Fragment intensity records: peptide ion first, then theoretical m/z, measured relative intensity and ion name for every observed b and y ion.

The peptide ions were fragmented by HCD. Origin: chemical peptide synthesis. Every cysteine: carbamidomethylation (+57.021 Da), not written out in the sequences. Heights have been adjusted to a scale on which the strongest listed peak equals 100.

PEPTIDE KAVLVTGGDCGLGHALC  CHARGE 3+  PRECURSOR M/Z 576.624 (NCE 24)
179.048 / 84 = y1
200.139 / 1 = b2
292.133 / 8 = y2
299.208 / 5 = b3
306.708 / 1 = b6^2
335.671 / 3 = y6^2
363.170 / 1 = y3
363.729 / 1 = b8^2
364.181 / 7 = y7^2
412.292 / 10 = b4
421.243 / 3 = b9^2
444.197 / 13 = y8^2
500.229 / 3 = y4
501.258 / 3 = b10^2
511.360 / 31 = b5
529.769 / 3 = b11^2
530.221 / 2 = y10^2
557.250 / 38 = y5
558.732 / 5 = y11^2
586.311 / 3 = b12^2
609.255 / 18 = y12^2
612.408 / 9 = b6
658.790 / 4 = y13^2
670.334 / 10 = y6
683.351 / 7 = b14^2
715.332 / 2 = y14^2
718.869 / 43 = b15^2
726.451 / 5 = b8
727.356 / 31 = y7
775.411 / 100 = b16^2
841.478 / 16 = b9
887.386 / 6 = y8
1001.508 / 3 = b10
1058.530 / 11 = b11
1116.456 / 2 = y11
1217.504 / 1 = y12
1228.635 / 1 = b13

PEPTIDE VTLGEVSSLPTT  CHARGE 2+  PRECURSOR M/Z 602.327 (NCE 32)
120.066 / 18 = y1
201.123 / 22 = b2
221.113 / 13 = y2
318.166 / 100 = y3
371.229 / 6 = b4
500.271 / 16 = b5
599.340 / 9 = b6
686.372 / 9 = b7
773.404 / 5 = b8
886.488 / 7 = b9

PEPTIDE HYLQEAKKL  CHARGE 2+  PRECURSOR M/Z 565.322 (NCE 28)
260.197 / 45 = y2
301.130 / 53 = b2
496.792 / 13 = y8^2
499.775 / 100 = b8^2
542.272 / 10 = b4
671.315 / 24 = b5
742.352 / 25 = b6
829.514 / 47 = y7
870.447 / 47 = b7
992.578 / 30 = y8

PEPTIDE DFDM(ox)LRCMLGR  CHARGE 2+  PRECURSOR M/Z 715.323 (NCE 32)
175.119 / 100 = y1
232.140 / 23 = y2
263.103 / 26 = b2
378.130 / 30 = b3
453.244 / 32 = y7^2
526.762 / 74 = y8^2
636.296 / 30 = y5
657.809 / 65 = y10^2
1255.527 / 13 = b10